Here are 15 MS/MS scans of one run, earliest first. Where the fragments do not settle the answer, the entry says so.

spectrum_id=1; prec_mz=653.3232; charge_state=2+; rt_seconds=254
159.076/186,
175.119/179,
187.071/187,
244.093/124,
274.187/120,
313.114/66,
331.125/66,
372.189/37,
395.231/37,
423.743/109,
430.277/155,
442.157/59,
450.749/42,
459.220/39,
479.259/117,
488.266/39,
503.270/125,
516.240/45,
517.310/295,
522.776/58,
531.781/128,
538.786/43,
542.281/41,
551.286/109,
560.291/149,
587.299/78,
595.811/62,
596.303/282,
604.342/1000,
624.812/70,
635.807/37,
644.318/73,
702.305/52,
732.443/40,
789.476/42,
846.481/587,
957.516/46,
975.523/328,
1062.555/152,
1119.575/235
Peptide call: DAGSEK(gg)SSGVVR (prob. 99%)
Elemental formula: C51H88N18O22; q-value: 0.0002; Protein's organism: Mus musculus
Marked peaks: [(604.342, "y6"), (846.481, "y7"), (975.523, "y8"), (517.310, "y5"), (1119.575, "y10"), (187.071, "b2"), (159.076, "a2"), (175.119, "y1"), (430.277, "y4"), (1062.555, "y9"), (560.291, "y10++"), (531.781, "y9++"), (244.093, "b3"), (274.187, "y2"), (479.259, "y8-H2O++"), (551.286, "y10-H2O++"), (423.743, "y7++"), (587.299, "y11-NH3++"), (644.318, "precursor-H2O++"), (331.125, "b4"), (313.114, "b4-H2O"), (595.811, "y11++"), (442.157, "b5-H2O"), (522.776, "y9-H2O++"), (702.305, "b6"), (957.516, "y8-H2O"), (516.240, "internal GSEK(gg)"), (459.220, "internal SEK(gg)"), (488.266, "y8++"), (372.189, "internal EK(gg)")]

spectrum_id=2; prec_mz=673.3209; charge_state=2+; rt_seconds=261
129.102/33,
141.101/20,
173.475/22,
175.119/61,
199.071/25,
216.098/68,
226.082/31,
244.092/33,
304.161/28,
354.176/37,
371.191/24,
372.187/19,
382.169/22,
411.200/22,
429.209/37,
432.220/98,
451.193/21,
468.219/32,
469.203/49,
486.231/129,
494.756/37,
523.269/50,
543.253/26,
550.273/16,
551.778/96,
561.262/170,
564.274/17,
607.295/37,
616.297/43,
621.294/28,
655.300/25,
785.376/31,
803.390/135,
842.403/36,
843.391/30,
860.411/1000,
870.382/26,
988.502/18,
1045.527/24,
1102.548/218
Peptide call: NEK(gg)GEIEQER (prob. 99%)
Elemental formula: C53H88N18O23; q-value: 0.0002
Marked peaks: [(860.411, "y7"), (1102.548, "y8"), (561.262, "y4"), (803.390, "y6"), (486.231, "b3"), (432.220, "y3"), (551.778, "y8++"), (216.098, "a2"), (175.119, "y1"), (469.203, "b3-NH3"), (616.297, "y9++"), (607.295, "y9-H2O++"), (429.209, "internal EK(gg)G"), (354.176, "internal EK(gg)-H2O"), (842.403, "y7-H2O"), (244.092, "b2"), (468.219, "b3-H2O"), (226.082, "b2-H2O"), (785.376, "b6"), (843.391, "y7-NH3"), (304.161, "y2"), (543.253, "b4"), (371.191, "internal IEQ"), (411.200, "internal EK(gg)G-H2O"), (372.187, "internal EK(gg)")]

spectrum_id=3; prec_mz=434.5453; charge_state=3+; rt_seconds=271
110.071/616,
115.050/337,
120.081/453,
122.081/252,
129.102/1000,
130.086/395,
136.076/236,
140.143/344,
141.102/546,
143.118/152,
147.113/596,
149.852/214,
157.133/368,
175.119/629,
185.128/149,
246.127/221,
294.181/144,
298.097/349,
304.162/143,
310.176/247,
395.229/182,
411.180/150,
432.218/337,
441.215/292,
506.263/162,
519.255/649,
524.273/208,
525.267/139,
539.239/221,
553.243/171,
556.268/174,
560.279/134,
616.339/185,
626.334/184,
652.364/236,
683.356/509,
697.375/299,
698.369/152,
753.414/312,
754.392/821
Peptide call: K(gg)EM(ox)MKETFK (prob. 90%); else KEM(ox)MK(gg)ETFK (prob. 5%)
These differ only in where the modification sits.
Elemental formula: C55H92N14O18S2; Protein's organism: Mus musculus
Marked peaks, assuming the first: [(129.102, "y1-H2O"), (147.113, "y1"), (120.081, "immonium F"), (130.086, "y1-NH3"), (652.364, "y5"), (524.273, "y4"), (395.229, "y3"), (506.263, "y4-H2O"), (294.181, "y2")]

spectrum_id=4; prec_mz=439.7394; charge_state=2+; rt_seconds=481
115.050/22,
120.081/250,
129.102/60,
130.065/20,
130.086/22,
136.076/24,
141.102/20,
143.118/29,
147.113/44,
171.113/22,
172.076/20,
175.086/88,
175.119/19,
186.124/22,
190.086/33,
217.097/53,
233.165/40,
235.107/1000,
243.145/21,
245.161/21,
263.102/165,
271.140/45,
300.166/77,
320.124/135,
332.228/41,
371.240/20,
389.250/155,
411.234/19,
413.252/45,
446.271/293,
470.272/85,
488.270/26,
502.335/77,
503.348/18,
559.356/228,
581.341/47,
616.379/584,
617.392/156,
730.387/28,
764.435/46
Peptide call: DFGLGK(gg)K (prob. 99%)
Elemental formula: C39H63N11O12; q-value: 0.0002; Protein's organism: Mus musculus
Marked peaks: [(235.107, "a2"), (616.379, "y5"), (446.271, "y3"), (120.081, "immonium F"), (559.356, "y4"), (263.102, "b2"), (389.250, "y2"), (320.124, "b3"), (470.272, "internal GLGK(gg)"), (300.166, "internal GK(gg)"), (129.102, "y1-H2O"), (413.252, "internal LGK(gg)"), (147.113, "y1"), (143.118, "internal GL-CO"), (171.113, "internal GL"), (130.086, "y1-NH3"), (371.240, "y2-H2O")]

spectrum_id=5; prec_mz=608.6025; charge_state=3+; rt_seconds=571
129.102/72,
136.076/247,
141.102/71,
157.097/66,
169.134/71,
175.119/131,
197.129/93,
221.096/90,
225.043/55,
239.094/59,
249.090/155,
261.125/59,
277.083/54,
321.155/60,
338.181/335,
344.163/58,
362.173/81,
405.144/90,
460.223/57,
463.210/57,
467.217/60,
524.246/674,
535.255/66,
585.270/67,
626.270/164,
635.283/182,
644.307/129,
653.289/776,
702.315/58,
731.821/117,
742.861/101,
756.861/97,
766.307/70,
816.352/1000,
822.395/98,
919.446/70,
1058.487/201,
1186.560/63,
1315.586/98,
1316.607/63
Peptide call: M(ox)TIM(ox)EQK(gg)YEGEYR (prob. 99%)
Elemental formula: C76H118N20O28S2; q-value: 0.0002; Protein's organism: Mus musculus
Marked peaks: [(816.352, "y6"), (653.289, "y5"), (524.246, "y4"), (338.181, "y2"), (136.076, "immonium Y"), (1058.487, "y7"), (635.283, "y5-H2O"), (249.090, "b2"), (175.119, "y1"), (731.821, "y10++"), (1315.586, "y9"), (405.144, "internal M(ox)EQ"), (221.096, "a2"), (362.173, "b3"), (766.307, "b6"), (585.270, "y8-NH3++"), (321.155, "y2-NH3"), (261.125, "internal IM(ox)"), (702.315, "b6-CH4SO"), (344.163, "b3-H2O"), (277.083, "internal M(ox)E")]

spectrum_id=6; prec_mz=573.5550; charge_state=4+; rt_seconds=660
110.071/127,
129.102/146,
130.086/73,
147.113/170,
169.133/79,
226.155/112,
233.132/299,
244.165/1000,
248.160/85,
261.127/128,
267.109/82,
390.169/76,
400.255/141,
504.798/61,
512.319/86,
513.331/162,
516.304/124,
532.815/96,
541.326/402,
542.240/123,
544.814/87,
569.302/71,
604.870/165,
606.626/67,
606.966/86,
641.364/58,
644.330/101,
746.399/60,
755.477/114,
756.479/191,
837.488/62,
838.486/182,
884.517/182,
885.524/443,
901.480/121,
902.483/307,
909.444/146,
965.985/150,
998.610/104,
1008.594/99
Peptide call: HEHK(gg)GQHDPDRPIGVLLTK (prob. 90%)
Elemental formula: C99H159N33O30; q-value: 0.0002; Protein's organism: Mus musculus
Marked peaks: [(147.113, "y1"), (604.870, "y11++"), (965.985, "b16++"), (129.102, "y1-H2O"), (909.444, "b15++"), (110.071, "immonium H"), (542.240, "b8++"), (644.330, "b16+++"), (606.966, "b15+++ isotope"), (248.160, "y2"), (267.109, "b2"), (130.086, "y1-NH3"), (569.302, "precursor-NH3++++"), (606.626, "b15+++")]

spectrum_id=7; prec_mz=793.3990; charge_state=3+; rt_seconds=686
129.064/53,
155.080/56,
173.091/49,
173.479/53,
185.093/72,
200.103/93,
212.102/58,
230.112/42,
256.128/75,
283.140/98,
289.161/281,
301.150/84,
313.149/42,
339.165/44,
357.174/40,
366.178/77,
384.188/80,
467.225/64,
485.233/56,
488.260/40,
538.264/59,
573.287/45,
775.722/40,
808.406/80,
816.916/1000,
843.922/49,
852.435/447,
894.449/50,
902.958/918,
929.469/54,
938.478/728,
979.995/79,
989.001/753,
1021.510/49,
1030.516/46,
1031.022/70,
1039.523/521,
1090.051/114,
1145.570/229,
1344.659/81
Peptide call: AGATTTATAPAYRPPAAYK(gg)DNR (prob. 90%)
Elemental formula: C102H160N32O34; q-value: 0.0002; Protein's organism: Mus musculus
Marked peaks: [(816.916, "y13++"), (902.958, "y15++"), (989.001, "y17++"), (938.478, "y16++"), (1039.523, "y18++"), (852.435, "y14++"), (289.161, "y2"), (1145.570, "y9"), (1090.051, "y19++"), (283.140, "b4-H2O"), (200.103, "b3"), (301.150, "b4"), (384.188, "b5-H2O"), (808.406, "y13-NH3++"), (979.995, "y17-H2O++"), (212.102, "internal GAT-H2O"), (155.080, "internal AT-H2O"), (485.233, "b6-H2O"), (929.469, "y16-H2O++"), (129.064, "b2"), (894.449, "y15-NH3++"), (173.091, "internal AT"), (843.922, "y14-NH3++"), (1030.516, "y8-H2O"), (573.287, "y9++"), (230.112, "internal GAT"), (488.260, "internal PAYR")]

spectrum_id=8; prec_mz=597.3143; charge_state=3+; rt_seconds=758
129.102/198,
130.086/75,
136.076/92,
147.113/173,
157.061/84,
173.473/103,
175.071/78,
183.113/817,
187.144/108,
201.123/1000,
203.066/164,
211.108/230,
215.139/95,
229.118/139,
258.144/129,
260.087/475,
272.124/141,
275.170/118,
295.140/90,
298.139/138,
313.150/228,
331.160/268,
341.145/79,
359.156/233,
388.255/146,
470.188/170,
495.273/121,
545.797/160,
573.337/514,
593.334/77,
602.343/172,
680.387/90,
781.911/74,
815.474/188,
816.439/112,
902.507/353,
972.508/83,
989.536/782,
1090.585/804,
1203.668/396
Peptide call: EVSDGVLTSSK(gg)GQLQK (prob. 99%)
Elemental formula: C74H128N22O29; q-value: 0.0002; Protein's organism: Mus musculus
Marked peaks: [(201.123, "a2"), (1090.585, "y9"), (989.536, "y8"), (573.337, "y5"), (260.087, "internal SDG"), (1203.668, "y10"), (902.507, "y7"), (359.156, "internal VSDG"), (211.108, "b2-H2O"), (129.102, "y1-H2O"), (815.474, "y6"), (147.113, "y1"), (602.343, "y10++"), (470.188, "b5-H2O"), (203.066, "internal SD"), (545.797, "y9++"), (388.255, "y3"), (272.124, "internal DGV"), (229.118, "b2"), (298.139, "b3-H2O"), (258.144, "y2-NH3"), (495.273, "y8++"), (275.170, "y2"), (187.144, "internal LT-CO"), (215.139, "internal LT"), (680.387, "y12++"), (157.061, "internal SS-H2O"), (972.508, "y8-NH3"), (175.071, "internal SS"), (593.334, "y10-H2O++"), (130.086, "y1-NH3")]

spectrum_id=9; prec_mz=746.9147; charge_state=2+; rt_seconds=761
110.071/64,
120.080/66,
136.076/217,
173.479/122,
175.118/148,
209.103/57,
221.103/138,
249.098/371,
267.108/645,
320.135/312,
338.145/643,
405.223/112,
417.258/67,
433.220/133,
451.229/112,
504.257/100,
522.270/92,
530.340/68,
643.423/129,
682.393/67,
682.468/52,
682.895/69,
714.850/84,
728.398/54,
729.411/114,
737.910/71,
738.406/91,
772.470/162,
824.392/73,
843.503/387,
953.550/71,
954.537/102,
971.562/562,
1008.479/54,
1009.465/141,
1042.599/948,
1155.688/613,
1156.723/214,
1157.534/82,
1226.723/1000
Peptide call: EHALAQAELLK(gg)R (prob. 99%)
Elemental formula: C64H109N21O20; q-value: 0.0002; Protein's organism: Mus musculus
Marked peaks: [(1226.723, "y10"), (1042.599, "y8"), (267.108, "b2"), (338.145, "b3"), (1155.688, "y9"), (971.562, "y7"), (843.503, "y6"), (249.098, "b2-H2O"), (320.135, "b3-H2O"), (772.470, "y5"), (175.118, "y1"), (433.220, "b4-H2O"), (643.423, "y4"), (451.229, "b4"), (954.537, "y7-NH3"), (504.257, "b5-H2O"), (522.270, "b5"), (738.406, "precursor-NH3++"), (737.910, "precursor-H2O++"), (953.550, "y7-H2O"), (682.895, "y11++ isotope"), (530.340, "y3"), (417.258, "y2"), (682.393, "y11++"), (110.071, "immonium H"), (209.103, "internal HA")]

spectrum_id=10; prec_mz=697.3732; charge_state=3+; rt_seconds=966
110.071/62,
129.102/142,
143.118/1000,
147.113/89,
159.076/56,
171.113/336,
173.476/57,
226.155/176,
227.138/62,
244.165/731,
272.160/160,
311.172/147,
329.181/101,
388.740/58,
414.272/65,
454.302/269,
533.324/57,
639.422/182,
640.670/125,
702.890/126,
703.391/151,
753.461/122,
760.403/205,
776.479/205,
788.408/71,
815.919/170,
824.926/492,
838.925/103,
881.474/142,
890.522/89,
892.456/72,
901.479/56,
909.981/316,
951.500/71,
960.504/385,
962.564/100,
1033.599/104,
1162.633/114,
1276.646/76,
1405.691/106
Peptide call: GITGIEDK(gg)EAWHGKPLPK (prob. 99%)
Elemental formula: C94H148N26O28; Protein's organism: Mus musculus
Marked peaks: [(143.118, "a2"), (244.165, "y2"), (824.926, "y13++"), (960.504, "y16++"), (171.113, "b2"), (909.981, "y15++"), (454.302, "y4"), (760.403, "y12++"), (776.479, "y7"), (639.422, "y6"), (226.155, "y2-H2O"), (815.919, "y13-H2O++"), (272.160, "b3"), (703.391, "y11++ isotope"), (311.172, "b4-H2O"), (129.102, "y1-H2O"), (881.474, "y14++"), (702.890, "y11++"), (640.670, "y16+++"), (1162.633, "y10"), (1033.599, "y9"), (329.181, "b4"), (962.564, "y8"), (147.113, "y1"), (951.500, "y16-H2O++"), (110.071, "immonium H"), (227.138, "y2-NH3"), (388.740, "y7++"), (159.076, "internal TG")]

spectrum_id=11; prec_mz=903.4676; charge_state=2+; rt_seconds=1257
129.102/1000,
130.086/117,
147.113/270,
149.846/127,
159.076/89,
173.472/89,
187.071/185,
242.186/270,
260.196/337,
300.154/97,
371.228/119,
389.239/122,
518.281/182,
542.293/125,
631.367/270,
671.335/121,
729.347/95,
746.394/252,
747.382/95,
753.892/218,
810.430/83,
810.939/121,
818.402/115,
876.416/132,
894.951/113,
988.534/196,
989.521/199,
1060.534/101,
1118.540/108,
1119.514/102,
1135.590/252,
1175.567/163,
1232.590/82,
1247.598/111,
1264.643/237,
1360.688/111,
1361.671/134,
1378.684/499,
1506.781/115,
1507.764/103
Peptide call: GEIKNEFK(gg)DIEEIK (prob. 99%)
Elemental formula: C79H128N20O28; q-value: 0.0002
Marked peaks: [(129.102, "y1-H2O"), (1378.684, "y10"), (260.196, "y2"), (242.186, "y2-H2O"), (147.113, "y1"), (631.367, "y5"), (1135.590, "y8"), (746.394, "y6"), (1264.643, "y9"), (753.892, "y11++"), (988.534, "y7"), (187.071, "b2"), (518.281, "y4"), (1175.567, "b9"), (542.293, "b5"), (389.239, "y3"), (810.939, "y12++ isotope"), (671.335, "b6"), (371.228, "y3-H2O"), (130.086, "y1-NH3"), (1506.781, "y11"), (818.402, "b7"), (894.951, "precursor-NH3++"), (1060.534, "b8"), (300.154, "b3"), (159.076, "a2"), (810.430, "y12++")]

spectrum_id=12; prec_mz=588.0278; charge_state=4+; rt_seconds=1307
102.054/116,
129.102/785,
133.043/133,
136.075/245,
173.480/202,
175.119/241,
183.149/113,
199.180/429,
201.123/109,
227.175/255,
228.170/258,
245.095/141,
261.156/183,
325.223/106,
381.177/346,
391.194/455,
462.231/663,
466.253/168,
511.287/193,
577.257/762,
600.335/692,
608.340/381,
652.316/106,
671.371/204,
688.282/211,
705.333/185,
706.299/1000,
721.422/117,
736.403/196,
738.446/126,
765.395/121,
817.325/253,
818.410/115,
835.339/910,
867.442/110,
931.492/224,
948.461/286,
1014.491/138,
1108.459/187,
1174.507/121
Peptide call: KVPPADLK(gg)M(ox)MC(cam)LEEDASER (prob. 50%); else KVPPADLK(gg)MM(ox)C(cam)LEEDASER (prob. 50%)
These differ only in where the modification sits.
Protein's organism: Mus musculus
Marked peaks, assuming the first: [(706.299, "y6"), (835.339, "y7"), (577.257, "y5"), (462.231, "y4"), (391.194, "y3"), (608.340, "b6"), (381.177, "internal PPAD"), (228.170, "b2"), (817.325, "y7-H2O"), (175.119, "y1"), (688.282, "y6-H2O"), (736.403, "internal PPADLK(gg)"), (1108.459, "y9"), (133.043, "immonium C(cam)"), (721.422, "b7"), (102.054, "immonium E"), (325.223, "b3")]

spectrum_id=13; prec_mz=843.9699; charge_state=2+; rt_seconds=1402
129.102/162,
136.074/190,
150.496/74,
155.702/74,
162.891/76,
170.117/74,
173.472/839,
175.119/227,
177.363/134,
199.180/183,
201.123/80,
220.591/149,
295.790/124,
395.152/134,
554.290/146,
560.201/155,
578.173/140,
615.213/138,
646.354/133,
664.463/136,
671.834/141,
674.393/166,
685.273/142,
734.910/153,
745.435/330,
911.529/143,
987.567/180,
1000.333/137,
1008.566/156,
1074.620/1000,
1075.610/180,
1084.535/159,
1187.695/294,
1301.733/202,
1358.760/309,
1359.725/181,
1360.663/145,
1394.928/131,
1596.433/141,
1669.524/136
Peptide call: ISQGNISK(gg)AC(cam)LILR (prob. 99%)
Elemental formula: C71H127N23O22S; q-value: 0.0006; Protein's organism: Mus musculus
Marked peaks: [(1074.620, "y8"), (745.435, "y6"), (1358.760, "y11"), (1187.695, "y9"), (175.119, "y1"), (1301.733, "y10"), (987.567, "y7"), (674.393, "y5"), (734.910, "y12-H2O++"), (201.123, "b2")]

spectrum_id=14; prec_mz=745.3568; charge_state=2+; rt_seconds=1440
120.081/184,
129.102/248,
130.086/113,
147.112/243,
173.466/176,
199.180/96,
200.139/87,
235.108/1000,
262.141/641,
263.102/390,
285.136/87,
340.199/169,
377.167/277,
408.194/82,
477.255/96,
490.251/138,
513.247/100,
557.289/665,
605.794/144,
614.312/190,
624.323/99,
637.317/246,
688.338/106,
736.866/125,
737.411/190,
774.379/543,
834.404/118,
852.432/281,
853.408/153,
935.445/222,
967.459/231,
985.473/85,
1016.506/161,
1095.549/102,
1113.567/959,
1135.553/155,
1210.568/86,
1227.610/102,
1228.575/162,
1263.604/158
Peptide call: DFNPK(gg)HFLDDK (prob. 99%)
Elemental formula: C67H96N18O21; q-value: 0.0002
Marked peaks: [(235.108, "a2"), (1113.567, "b8"), (557.289, "b8++"), (262.141, "y2"), (774.379, "y6"), (263.102, "b2"), (852.432, "internal PK(gg)HFLD"), (377.167, "y3"), (129.102, "y1-H2O"), (637.317, "y5"), (147.112, "y1"), (614.312, "y9++"), (737.411, "internal PK(gg)HFL"), (120.081, "immonium F"), (340.199, "internal PK(gg)"), (1228.575, "b9"), (1016.506, "y7"), (853.408, "b6"), (605.794, "b9-H2O++"), (490.251, "y4"), (130.086, "y1-NH3"), (1227.610, "y9"), (1095.549, "b8-H2O"), (513.247, "internal HFLD"), (624.323, "internal PK(gg)HF"), (477.255, "internal PK(gg)H"), (285.136, "internal HF"), (1210.568, "b9-H2O")]

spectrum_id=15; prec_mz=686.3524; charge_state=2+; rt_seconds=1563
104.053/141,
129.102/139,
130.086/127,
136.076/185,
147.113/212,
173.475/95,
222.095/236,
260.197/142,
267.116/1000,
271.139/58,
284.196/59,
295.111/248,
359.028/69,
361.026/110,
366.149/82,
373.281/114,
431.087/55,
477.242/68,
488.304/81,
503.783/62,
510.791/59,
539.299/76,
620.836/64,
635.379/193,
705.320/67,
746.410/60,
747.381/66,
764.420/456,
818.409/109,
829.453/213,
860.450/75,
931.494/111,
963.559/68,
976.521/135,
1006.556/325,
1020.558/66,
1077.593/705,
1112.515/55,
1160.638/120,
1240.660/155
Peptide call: MYAK(gg)EFDLLK (prob. 99%)
Elemental formula: C63H98N14O18S; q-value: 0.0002; Protein's organism: Mus musculus
Marked peaks: [(267.116, "a2"), (1077.593, "y8"), (764.420, "y6"), (1006.556, "y7"), (295.111, "b2"), (147.113, "y1"), (635.379, "y5"), (136.076, "immonium Y"), (1240.660, "y9"), (260.197, "y2"), (104.053, "immonium M"), (129.102, "y1-H2O"), (130.086, "y1-NH3"), (373.281, "y3"), (366.149, "b3"), (488.304, "y4"), (539.299, "y8++"), (620.836, "y9++"), (503.783, "y7++"), (746.410, "y6-H2O"), (1112.515, "b8")]

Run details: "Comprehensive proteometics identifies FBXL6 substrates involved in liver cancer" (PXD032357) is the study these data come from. organism=Mus musculus. Sample conditions: material: liver tissue; health: hepatocellular carcinoma. The protease used was trypsin. Data were collected with HCD fragmentation on Orbitrap Fusion.